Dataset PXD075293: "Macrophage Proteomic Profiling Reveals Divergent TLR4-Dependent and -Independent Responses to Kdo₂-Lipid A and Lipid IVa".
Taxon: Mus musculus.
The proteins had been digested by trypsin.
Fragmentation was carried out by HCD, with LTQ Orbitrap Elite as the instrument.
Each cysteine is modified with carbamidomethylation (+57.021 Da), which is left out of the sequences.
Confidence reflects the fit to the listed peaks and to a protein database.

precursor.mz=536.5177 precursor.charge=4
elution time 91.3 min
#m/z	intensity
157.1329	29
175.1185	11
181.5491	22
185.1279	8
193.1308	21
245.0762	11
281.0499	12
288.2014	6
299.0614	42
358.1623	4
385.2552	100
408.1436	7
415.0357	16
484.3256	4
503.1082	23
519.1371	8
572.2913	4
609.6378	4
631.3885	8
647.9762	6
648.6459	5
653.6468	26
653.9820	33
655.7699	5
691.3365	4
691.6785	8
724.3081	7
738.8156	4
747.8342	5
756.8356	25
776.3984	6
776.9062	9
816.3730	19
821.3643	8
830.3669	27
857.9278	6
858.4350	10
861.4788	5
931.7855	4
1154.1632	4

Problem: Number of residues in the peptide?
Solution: 17 residues long.

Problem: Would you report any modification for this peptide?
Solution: No reportable modification.

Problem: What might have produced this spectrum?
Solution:
* ALDEYYDKHFTEFVPLR, 99%

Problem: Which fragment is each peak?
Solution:
a2	157.1329
y1	175.1185
b2	185.1279
y3^2	193.1308
int. DE	245.0762
y2	288.2014
int. LDE	358.1623
y3	385.2552
y4	484.3256
y13^3	572.2913
y5	631.3885
y15^3	653.6468
y15^3 M+1	653.9820
y16^3	691.3365
b12-H2O^2	747.8342
b12^2	756.8356
y12^2	776.3984
y12^2 M+1	776.9062
b13-H2O^2	821.3643
b13^2	830.3669
y13^2	857.9278
y13^2 M+1	858.4350
y7	861.4788

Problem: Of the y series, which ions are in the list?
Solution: y1, y2, y3, y4, y5, y7, y12, y13, y15 and y16.

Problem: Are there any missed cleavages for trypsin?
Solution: 1, namely after K8.

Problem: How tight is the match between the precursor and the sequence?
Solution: By calculation the m/z is 536.5178, which means an error of -0.2 ppm.

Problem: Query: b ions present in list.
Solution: b2, b12 and b13.